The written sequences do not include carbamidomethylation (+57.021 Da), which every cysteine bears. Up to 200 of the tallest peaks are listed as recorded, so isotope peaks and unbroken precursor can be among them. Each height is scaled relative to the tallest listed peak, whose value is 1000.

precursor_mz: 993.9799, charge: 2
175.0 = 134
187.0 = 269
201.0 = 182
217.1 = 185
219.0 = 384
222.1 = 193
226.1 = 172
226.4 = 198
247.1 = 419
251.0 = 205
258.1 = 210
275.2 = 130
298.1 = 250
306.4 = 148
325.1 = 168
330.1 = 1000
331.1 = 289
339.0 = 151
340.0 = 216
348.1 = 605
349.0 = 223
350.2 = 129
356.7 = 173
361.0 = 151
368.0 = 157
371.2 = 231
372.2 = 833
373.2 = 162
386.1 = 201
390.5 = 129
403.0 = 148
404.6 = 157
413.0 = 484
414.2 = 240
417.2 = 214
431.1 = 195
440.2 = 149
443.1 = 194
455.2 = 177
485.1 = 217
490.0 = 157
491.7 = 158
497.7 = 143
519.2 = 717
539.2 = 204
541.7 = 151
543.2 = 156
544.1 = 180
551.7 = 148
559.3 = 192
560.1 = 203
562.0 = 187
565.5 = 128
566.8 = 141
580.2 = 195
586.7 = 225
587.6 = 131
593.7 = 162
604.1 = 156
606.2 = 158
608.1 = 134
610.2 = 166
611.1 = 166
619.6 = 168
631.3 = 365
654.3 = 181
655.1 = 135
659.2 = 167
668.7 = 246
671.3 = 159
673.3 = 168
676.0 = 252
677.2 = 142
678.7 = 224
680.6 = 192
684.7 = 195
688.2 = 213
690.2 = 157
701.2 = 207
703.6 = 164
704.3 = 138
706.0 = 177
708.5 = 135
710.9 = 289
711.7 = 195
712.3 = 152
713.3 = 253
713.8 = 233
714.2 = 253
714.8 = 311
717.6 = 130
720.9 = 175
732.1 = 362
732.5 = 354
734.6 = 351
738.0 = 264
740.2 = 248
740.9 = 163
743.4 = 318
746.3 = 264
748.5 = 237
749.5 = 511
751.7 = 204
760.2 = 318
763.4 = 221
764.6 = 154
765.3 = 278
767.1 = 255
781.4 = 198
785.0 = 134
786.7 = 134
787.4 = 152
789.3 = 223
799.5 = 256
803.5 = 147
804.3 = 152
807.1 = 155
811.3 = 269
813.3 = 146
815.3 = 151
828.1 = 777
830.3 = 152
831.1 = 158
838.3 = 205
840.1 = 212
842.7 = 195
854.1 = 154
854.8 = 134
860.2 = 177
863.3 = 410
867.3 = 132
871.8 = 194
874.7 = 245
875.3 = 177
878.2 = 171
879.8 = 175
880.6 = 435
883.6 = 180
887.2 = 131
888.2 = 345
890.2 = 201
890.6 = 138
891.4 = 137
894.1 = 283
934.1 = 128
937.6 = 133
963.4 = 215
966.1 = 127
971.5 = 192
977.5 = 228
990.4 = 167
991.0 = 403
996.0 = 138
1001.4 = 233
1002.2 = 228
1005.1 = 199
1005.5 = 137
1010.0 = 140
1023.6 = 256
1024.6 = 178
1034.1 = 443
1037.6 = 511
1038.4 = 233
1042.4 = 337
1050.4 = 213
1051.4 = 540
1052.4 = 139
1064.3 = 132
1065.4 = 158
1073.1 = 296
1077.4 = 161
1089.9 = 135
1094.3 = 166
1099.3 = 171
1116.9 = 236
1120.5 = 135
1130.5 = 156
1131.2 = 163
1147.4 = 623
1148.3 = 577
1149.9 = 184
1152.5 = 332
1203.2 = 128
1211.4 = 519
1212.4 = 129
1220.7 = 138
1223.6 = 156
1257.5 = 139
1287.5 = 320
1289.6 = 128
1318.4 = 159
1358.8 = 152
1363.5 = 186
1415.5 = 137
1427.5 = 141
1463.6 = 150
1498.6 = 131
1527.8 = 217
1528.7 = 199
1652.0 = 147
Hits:
- FVTLTDVCSTGSSIM(+15.99)PQK [0.99]
Modifications: oxidation on M15; Precursor error: +0.7 ppm; Explained intensity: 14%; Bonds covered: 8 of 17; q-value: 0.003; Source protein: Argininosuccinate lyase (argH, Q118A3); Species: Trichodesmium erythraeum; Precursor neutral mass: 1985.945 Da; Order taken from the database: F1-V2, L4-D6, S9-T10, G11-I14, P16-K18
Ion assignments:
mz,ion
219.0,a2
247.1,b2
330.1,b3-H2O
348.1,b3
372.2,y3
373.2,y3 13C
519.2,y4
659.2,b6-H2O
677.2,b6
789.3,y7-NH3
863.3,y8
1051.4,y10
1052.4,y10 13C
1211.4,y11
1212.4,y11 13C

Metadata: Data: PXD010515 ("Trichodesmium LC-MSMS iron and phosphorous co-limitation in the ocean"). The sample originates from Trichodesmium erythraeum IMS101. Recorded for this sample: strain: IMS101. The protease used was trypsin. Recorded on Orbitrap Fusion. Expect fragment mass errors of up to 0.5 m/z.